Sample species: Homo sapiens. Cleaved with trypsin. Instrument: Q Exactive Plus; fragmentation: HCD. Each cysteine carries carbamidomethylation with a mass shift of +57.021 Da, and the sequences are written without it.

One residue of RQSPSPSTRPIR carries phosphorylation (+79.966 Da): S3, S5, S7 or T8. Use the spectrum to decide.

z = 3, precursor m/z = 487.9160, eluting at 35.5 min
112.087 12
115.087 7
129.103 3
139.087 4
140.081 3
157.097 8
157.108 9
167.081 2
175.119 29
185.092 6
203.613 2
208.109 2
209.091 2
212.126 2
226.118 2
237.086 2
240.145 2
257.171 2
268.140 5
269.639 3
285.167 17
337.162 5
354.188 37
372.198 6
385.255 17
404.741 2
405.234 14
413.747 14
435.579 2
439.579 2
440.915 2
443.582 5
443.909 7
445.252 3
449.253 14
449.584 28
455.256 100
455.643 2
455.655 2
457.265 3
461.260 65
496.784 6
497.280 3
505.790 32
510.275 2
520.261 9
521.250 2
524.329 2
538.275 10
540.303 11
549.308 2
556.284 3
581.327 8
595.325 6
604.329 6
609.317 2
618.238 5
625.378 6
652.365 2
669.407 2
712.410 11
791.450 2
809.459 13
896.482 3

The site is S3, that is, RQS(+79.97)PSPSTRPIR. The modification must be on S3, not on S5, to fit y8²⁺ at 457.265 and y9²⁺ at 505.790. It is S3, and not S7, that fits y7²⁺ at 413.747, y8²⁺ at 457.265 and y9²⁺ at 505.790. Modification at S3 explains y7²⁺ at 413.747, y8²⁺ at 457.265 and y9²⁺ at 505.790; modification at T8 does not.

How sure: 0.95
Fragment ions: 112.087: immonium R-NH3 | 157.097: internal PS-CO | 157.108: y1-H2O | 167.081: internal PS-H2O | 175.119: y1 | 185.092: internal PS | 257.171: a2 | 268.140: b2-NH3 | 269.639: b5-H3PO4²⁺ | 285.167: b2 | 354.188: b3-H3PO4 | 385.255: y3 | 404.741: y7-H2O²⁺ | 405.234: y7-NH3²⁺ | 413.747: y7²⁺ | 455.256: prec-H3PO4³⁺ | 457.265: y8²⁺ | 496.784: y9-H2O²⁺ | 497.280: y9-NH3²⁺ | 505.790: y9²⁺ | 524.329: y4-NH3 | 538.275: b5-H3PO4 | 540.303: y10-H3PO4²⁺ | 595.325: b11-H3PO4²⁺ | 604.329: y11-H3PO4²⁺ | 618.238: b5-H2O | 625.378: y5-NH3 | 712.410: y6-NH3 | 809.459: y7-NH3